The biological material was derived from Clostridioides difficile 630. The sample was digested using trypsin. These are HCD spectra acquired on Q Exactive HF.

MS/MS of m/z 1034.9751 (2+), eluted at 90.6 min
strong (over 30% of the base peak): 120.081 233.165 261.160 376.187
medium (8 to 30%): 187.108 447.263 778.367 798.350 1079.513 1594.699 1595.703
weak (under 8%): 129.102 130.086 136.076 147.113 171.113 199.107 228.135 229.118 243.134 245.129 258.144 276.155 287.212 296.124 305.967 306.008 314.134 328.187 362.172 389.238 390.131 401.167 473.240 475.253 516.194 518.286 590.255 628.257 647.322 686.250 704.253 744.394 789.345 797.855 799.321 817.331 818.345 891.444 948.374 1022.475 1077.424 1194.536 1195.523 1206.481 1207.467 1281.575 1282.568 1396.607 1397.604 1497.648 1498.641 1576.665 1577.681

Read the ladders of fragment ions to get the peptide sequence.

The precursor at m/z 1034.9751, charge 2+, has a neutral mass of 2067.936 Da.

y ions in order from the C-terminus, measured from water plus a proton (19.018):
y1 147.113: +128.095 = K
y2 276.155: +129.042 = E
y3 389.238: +113.083 = L/I
y4 518.286: +129.048 = E
y5 647.322: +129.036 = E
y6 778.367: +131.045 = M
y7 891.444: +113.077 = L/I
y8 1022.475: +131.031 = M
y9 1079.513: +57.038 = G
y10 1194.536: +115.023 = D
y11 1281.575: +87.039 = S
y12 1396.607: +115.032 = D
y13 1497.648: +101.041 = T
y14 1594.699: +97.051 = P
From the final y ion to the whole peptide (MH+): 474.24 = an unresolved gap

The b series goes from the N-terminus, and its starting value is a proton (1.007):
b2 261.160: +260.153 = maybe F + L/I; order not shown
b3 376.187: +115.027 = D
b4 475.253: +99.066 = V

These singly charged ions give only part of the sequence: (260.153 Da)DVPTDSDGMLMEELEK. Mass does not tell L from I, so L stands for either.

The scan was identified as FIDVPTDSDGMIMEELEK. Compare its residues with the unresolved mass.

260.153 = FI (calculated 260.152)
The whole peptide comes to 2067.938 Da, against 2067.936 measured.

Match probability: 99%
Fragment matches: 376.19 b3 | 233.17 a2 | 120.08 imm(F) | 261.16 b2 | 1595.70 y14 isotope | 1594.70 y14 | 447.26 a4 | 778.37 y6 | 1079.51 y9 | 798.35 y14(2+) isotope | 1282.57 y11 isotope | 516.19 int PTDSD | 891.44 y7 | 1281.58 y11 | 797.86 y14(2+) | 1397.60 y12 isotope | 1396.61 y12 | 314.13 int PTD | 171.11 int PT-28 | 199.11 int PT | 647.32 y5 | 518.29 y4 | 389.24 y3 | 229.12 int ID | 129.10 y1-18 | 1498.64 y13 isotope | 328.19 int IDV | 147.11 y1 | 1497.65 y13 | 130.09 y1-17 | 276.16 y2 | 1194.54 y10 | 1577.68 y14-17 | 401.17 int PTDS | 789.35 y14-17(2+) | 475.25 b4 | 258.14 y2-18 | 390.13 int MEE | 1576.67 y14-18 | 1022.48 y8 | 243.13 int EL | 296.12 int PTD-18